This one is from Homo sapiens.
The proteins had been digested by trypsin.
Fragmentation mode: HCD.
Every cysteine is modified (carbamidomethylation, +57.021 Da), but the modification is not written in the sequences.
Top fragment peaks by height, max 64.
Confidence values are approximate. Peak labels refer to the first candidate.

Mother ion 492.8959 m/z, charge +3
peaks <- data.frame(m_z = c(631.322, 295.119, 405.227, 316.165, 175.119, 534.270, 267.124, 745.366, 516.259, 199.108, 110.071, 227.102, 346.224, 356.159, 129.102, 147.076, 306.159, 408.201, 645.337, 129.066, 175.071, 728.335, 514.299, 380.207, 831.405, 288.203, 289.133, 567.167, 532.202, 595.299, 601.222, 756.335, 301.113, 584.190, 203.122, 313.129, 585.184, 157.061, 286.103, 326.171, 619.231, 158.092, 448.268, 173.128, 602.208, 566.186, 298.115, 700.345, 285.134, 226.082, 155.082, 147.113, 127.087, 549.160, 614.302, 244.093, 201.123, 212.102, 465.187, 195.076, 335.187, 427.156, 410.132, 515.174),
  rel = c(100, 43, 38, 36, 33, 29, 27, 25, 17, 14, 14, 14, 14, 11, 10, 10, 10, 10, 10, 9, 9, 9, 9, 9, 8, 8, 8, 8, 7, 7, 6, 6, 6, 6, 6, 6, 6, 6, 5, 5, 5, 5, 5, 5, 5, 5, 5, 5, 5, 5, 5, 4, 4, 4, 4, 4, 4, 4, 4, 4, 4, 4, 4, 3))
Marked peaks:
175.119 → y1 +R
306.159 → y2 +M
405.227 → y3 +V
534.270 → y4 +E
631.322 → y5 +P
316.165 → y5 2+
745.366 → y6 +N
175.071 → b2 +SS
532.202 → b5 +ENN
619.231 → b6 +S
158.092 → y1-NH3
289.133 → y2-NH3
516.259 → y4-H2O
614.302 → y5-NH3
728.335 → y6-NH3
157.061 → b2-H2O
286.103 → b3-H2O
515.174 → b5-NH3
601.222 → b6-H2O
602.208 → b6-NH3
147.076 → a2
173.128 → SL-CO internal
199.108 → PE-CO internal
201.123 → SL internal
212.102 → NP internal
226.082 → EN-H2O internal
227.102 → PE internal
244.093 → EN internal
326.171 → PEV internal
Best candidate: SSENNSLNPEVMR
Match confidence: confident
Could also be: none
Modifications: none | Formula: C58H97N19O24S | Theoretical neutral mass: 1475.6675 Da | Mass error: -1.1 ppm | Matched intensity: 60% | Precursor neutral mass: 1475.666 Da | Stretches of unproven order: E3-N5